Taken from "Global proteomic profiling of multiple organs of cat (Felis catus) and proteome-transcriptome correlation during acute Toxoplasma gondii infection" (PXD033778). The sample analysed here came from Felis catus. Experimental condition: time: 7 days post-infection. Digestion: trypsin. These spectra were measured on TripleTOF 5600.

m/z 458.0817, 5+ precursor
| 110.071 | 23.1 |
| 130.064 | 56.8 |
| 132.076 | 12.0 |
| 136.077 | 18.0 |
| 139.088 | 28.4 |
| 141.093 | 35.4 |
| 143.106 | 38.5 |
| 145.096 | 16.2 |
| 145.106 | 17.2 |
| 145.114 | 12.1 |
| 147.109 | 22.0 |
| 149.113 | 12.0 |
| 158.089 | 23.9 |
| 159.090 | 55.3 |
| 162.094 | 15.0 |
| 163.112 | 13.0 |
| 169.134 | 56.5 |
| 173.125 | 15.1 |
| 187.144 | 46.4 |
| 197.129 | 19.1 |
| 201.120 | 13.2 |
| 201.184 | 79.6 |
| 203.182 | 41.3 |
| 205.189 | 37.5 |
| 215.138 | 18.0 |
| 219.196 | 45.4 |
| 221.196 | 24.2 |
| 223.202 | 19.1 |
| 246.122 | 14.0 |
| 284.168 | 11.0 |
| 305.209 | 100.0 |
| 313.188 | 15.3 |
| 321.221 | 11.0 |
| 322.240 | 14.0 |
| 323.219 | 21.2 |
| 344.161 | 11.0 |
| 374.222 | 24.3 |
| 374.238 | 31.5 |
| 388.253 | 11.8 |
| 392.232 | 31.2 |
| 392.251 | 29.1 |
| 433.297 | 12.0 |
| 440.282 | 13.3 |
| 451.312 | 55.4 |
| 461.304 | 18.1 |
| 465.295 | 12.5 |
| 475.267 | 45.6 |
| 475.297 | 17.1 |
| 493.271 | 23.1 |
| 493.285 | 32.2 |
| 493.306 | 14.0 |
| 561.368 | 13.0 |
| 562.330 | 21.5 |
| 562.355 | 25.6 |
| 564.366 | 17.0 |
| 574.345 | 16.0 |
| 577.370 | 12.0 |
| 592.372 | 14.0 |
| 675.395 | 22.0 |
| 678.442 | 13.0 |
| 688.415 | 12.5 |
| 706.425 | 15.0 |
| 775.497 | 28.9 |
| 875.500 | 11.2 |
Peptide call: [+304.2054]-STVTLSWK[+304.2054]PVQK[+304.2054]
Confidence: 0.99
Precursor mass error: -6.7 ppm
Matched intensity: 28%
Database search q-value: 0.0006
Taxon: Felis catus
Precursor neutral mass: 2285.372 Da
Order not shown by the fragments: T4-S6, W7-K8, V10-Q11
Ions assigned: {"W immonium": 159.090, "cleaved tag": 305.209, "y4 2+": 388.253, "b1": 392.251, "y1": 451.312, "y6 3+": 465.295, "b2": 493.285, "y2-H2O": 561.368, "y2-NH3": 562.355, "a3": 564.366, "b3-H2O": 574.345, "b3": 592.372, "b4-H2O": 675.395, "y3": 678.442, "y4": 775.497, "b6-H2O": 875.500}